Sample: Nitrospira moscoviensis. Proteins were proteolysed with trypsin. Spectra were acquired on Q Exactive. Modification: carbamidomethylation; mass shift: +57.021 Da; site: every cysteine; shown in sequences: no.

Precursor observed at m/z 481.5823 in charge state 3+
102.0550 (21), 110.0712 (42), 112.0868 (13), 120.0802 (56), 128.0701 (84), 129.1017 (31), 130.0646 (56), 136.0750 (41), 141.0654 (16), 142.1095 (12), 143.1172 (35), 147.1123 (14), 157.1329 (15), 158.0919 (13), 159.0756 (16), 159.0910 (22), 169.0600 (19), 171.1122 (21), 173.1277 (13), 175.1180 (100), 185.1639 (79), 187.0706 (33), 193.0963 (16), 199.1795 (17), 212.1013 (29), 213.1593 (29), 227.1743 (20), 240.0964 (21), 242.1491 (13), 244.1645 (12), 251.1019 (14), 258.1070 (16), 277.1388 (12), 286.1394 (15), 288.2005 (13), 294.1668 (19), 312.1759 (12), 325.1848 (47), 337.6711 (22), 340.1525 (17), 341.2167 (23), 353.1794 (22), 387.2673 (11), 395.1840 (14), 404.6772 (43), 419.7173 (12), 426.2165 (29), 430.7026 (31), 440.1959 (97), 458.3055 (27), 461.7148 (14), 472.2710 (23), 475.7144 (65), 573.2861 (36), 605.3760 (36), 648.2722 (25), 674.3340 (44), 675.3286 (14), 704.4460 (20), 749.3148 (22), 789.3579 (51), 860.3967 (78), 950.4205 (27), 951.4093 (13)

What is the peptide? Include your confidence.
EGALLVADTFNHR (confident, 99%)

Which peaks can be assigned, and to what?
102.0550 a1
110.0712 imm H
112.0868 imm R-NH3
120.0802 imm F
158.0919 y1-NH3
159.0756 a2
169.0600 b2-H2O
175.1180 y1
187.0706 b2
240.0964 b3-H2O
242.1491 internal-GAL
258.1070 b3
286.1394 internal-VAD
294.1668 y2-H2O
312.1759 y2
337.6711 y5 2+
353.1794 b4-H2O
395.1840 y6 2+
426.2165 y3
430.7026 y7 2+
573.2861 y4
674.3340 y5
789.3579 y6
860.3967 y7